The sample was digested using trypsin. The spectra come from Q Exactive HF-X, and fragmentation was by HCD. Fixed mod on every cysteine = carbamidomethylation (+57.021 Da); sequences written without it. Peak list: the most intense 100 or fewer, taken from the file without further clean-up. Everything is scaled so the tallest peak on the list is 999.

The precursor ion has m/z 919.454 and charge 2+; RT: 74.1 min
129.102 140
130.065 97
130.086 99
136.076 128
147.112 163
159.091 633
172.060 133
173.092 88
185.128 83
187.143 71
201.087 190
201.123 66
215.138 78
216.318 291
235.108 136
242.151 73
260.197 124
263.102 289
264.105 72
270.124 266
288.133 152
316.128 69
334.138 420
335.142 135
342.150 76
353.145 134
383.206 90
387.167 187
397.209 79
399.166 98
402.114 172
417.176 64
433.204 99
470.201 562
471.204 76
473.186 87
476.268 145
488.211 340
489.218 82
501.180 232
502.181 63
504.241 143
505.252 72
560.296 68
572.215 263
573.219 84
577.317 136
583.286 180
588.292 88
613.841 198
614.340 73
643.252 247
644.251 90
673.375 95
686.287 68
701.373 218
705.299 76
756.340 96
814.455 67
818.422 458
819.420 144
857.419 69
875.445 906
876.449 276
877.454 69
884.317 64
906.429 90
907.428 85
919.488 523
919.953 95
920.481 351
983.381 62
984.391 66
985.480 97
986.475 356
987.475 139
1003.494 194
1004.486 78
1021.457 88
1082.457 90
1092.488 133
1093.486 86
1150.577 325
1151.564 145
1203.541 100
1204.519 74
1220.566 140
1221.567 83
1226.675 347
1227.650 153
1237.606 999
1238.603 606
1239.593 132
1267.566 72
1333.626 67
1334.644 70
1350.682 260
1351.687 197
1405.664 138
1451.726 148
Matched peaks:
- y1 +K, 147.112
- y2 +L, 260.197
- y4 +SE, 476.268
- y5 +T, 577.317
- y8 +PGS, 818.422
- y9 +G, 875.445
- y10 +Q, 1003.494
- y11 +F, 1150.577
- y12 +S, 1237.606
- y13 +I, 1350.682
- y14 +T, 1451.726
- b2 +AE, 201.087
- b3 +W, 387.167
- b4 +T, 488.211
- y1-H2O, 129.102
- y1-NH3, 130.086
- y5-NH3, 560.296
- y10-H2O, 985.480
- y10-NH3, 986.475
- y12-NH3, 1220.566
- b4-H2O, 470.201
- b5-H2O, 583.286
- a2, 173.092
- int TI-CO, 187.143
- int IS, 201.123
- int TI, 215.138
- int SF, 235.108
- int WT-H2O, 270.124
- int WT, 288.133
- int EW, 316.128
- int EWT-H2O, 399.166
- int EWT, 417.176
- immonium W, 159.091
- b4-H2O 13C, 471.204
- b4 13C, 489.218
- y8 13C, 819.420
- y9 13C, 876.449
- y9 13C2, 877.454
- y10-NH3 13C, 987.475
- y12-NH3 13C, 1221.567
- y12 13C, 1238.603
- y13 13C, 1351.687
Candidates:
#1 AEWTISFQGPGSTSELK, firm
Formula: C82H124N20O28; Calculated monoisotopic mass: 1836.8894 Da; Order not fixed by the main ion series: A1-E2, P10-S12, S14-E15